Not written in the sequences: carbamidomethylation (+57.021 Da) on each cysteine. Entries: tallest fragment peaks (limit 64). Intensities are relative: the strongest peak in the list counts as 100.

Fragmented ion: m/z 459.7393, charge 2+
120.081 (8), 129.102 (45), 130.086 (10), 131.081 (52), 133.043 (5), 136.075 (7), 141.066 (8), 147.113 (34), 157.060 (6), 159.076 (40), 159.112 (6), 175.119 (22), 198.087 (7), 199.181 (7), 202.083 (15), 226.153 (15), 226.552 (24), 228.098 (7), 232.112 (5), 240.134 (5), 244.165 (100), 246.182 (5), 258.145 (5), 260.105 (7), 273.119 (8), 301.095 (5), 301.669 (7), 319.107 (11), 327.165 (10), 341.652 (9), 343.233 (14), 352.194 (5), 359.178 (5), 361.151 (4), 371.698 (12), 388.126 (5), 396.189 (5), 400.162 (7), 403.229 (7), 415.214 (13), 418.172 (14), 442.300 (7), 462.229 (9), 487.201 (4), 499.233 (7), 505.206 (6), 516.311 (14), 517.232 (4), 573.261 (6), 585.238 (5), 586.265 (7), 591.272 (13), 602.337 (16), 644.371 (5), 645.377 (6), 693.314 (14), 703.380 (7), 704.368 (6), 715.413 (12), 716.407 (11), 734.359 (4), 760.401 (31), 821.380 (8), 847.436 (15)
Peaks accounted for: 147.113 = y1 | 244.165 = y2 | 343.233 = y3 | 442.300 = y4 | 602.337 = y5 | 301.669 = y5^2 | 703.380 = y6 | 352.194 = y6^2 | 760.401 = y7 | 847.436 = y8 | 159.076 = b2 | 129.102 = y1-H2O | 130.086 = y1-NH3 | 226.153 = y2-H2O | 371.698 = y7-H2O^2 | 415.214 = y8-H2O^2 | 141.066 = b2-H2O | 198.087 = b3-H2O | 131.081 = a2 | 232.112 = CV-CO internal | 260.105 = CV internal | 301.095 = GTC-H2O internal | 319.107 = GTC internal | 361.151 = TCV internal | 418.172 = GTCV internal | 133.043 = immonium C(cam)
Best candidate: ASGTCVVPK (99%)
Elemental formula: C38H67N11O13S
Precursor mass error: -0.0 ppm
Matched intensity: 61%
Bond coverage: 8 of 8
Organism: Fervidobacterium pennivorans
Neutral mass: 917.464 Da
Order not shown by the fragments: none
Likely co-fragmented peptide: SNAQLVER/2 at m/z 458.75, with 175.119 = y1 | 202.083 = b2 | 273.119 = b3 | 403.229 = y3 | 516.311 = y4 | 644.371 = y5 | 715.413 = y6

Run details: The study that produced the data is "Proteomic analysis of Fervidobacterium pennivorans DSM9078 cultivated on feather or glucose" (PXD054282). The sample was prepared from Fervidobacterium pennivorans DSM 9078. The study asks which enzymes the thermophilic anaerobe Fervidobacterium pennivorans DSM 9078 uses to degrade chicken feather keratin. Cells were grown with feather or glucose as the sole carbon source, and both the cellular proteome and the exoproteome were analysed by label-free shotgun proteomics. Experimental condition: strain: DSM 9078; genome: CP003260. Proteins were cut into peptides with trypsin. Data acquired on Orbitrap Exploris 480.